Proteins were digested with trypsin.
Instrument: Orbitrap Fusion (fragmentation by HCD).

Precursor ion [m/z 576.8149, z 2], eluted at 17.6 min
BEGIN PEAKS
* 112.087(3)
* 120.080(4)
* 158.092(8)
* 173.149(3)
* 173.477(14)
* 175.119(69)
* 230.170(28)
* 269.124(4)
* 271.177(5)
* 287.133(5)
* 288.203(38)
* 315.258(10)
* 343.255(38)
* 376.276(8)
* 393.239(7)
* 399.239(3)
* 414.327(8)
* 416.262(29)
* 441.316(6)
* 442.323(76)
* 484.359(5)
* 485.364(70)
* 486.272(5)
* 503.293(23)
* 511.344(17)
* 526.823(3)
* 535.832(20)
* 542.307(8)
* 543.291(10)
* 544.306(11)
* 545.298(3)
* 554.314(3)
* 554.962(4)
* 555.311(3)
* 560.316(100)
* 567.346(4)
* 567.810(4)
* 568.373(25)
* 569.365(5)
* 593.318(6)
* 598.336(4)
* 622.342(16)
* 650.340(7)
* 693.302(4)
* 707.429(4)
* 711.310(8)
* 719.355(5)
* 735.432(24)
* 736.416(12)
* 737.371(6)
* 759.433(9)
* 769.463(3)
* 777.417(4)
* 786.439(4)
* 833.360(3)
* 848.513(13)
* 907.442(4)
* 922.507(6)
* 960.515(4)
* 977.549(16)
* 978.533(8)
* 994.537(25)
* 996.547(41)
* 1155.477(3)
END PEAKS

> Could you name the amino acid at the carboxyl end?
Arginine [R].

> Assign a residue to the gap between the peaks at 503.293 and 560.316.
The spacing of 57.023 matches glycine (G), whose residue mass is 57.021.

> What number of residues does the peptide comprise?
Number of residues: 8.

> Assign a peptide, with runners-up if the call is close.
(+229.16)-LVC(+47.98)GSQIR
Reliability: highly likely

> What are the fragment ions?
[(175.119, "y1"), (288.203, "y2"), (416.262, "y3"), (503.293, "y4"), (560.316, "y5"), (711.310, "y6"), (343.255, "b1"), (442.323, "b2"), (593.318, "b3"), (650.340, "b4"), (737.371, "b5"), (158.092, "y1-NH3"), (271.177, "y2-NH3"), (399.239, "y3-NH3"), (486.272, "y4-NH3"), (542.307, "y5-H2O"), (543.291, "y5-NH3"), (693.302, "y6-H2O"), (719.355, "b5-H2O"), (315.258, "a1"), (414.327, "a2"), (622.342, "a4"), (567.810, "precursor-H2O²⁺"), (112.087, "immonium R-NH3"), (230.170, "whole tag")]

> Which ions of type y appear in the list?
y1, y2, y3, y4, y5 and y6.

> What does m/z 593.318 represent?
The peak at m/z 593.318 is assigned to b3, which represents the first 3 residues (LVC), charge 1+.

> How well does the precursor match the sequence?
Referenced to the computed m/z of 576.8159, the error is -1.6 ppm.